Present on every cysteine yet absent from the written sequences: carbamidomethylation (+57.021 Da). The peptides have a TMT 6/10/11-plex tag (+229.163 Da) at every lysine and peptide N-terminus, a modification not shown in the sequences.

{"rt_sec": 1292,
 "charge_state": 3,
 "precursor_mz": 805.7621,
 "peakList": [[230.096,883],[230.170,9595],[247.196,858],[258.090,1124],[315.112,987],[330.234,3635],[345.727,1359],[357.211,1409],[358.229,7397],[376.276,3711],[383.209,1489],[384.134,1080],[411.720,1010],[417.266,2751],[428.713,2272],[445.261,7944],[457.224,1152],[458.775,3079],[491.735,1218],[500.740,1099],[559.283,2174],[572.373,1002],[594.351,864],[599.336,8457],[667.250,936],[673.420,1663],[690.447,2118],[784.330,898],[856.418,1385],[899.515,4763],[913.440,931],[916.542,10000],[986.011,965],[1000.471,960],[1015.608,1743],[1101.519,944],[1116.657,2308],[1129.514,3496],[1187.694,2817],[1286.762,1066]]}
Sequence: QSPGPCGSEVATVPETGRK (firm)
PTMs: only the fixed ones; Elemental formula: C96[13C]8H173N27[15N]2O34S; Monoisotopic mass: 2414.2630 Da; Precursor mass error: +0.6 ppm; Share of listed intensity explained: 85%; Bond coverage: 13 of 18; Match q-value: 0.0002; Measured neutral mass: 2414.264 Da; Residues whose order the peaks leave open: P3-G4, P5-C6, P14-E15, T16-R18
Assigned peaks:
230.096 → int PC-CO
230.170 → whole tag
258.090 → int PC
315.112 → int GPC
330.234 → a1
345.727 → y4^2
358.229 → b1
376.276 → y1
417.266 → a2
445.261 → b2
458.775 → y6^2
572.373 → y3-NH3
594.351 → y9^2
599.336 → b4
673.420 → y4-NH3
690.447 → y4
856.418 → b6
899.515 → y6-NH3
913.440 → b7
916.542 → y6
986.011 → y17^2
1000.471 → b8
1015.608 → y7
1101.519 → a9
1116.657 → y8
1129.514 → b9
1187.694 → y9
1286.762 → y10

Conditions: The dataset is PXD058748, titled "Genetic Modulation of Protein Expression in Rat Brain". Source organism: Rattus norvegicus. Conditions of this sample: material: whole brain. Protein cleavage by trypsin. Spectra were recorded on Orbitrap Fusion using HCD fragmentation.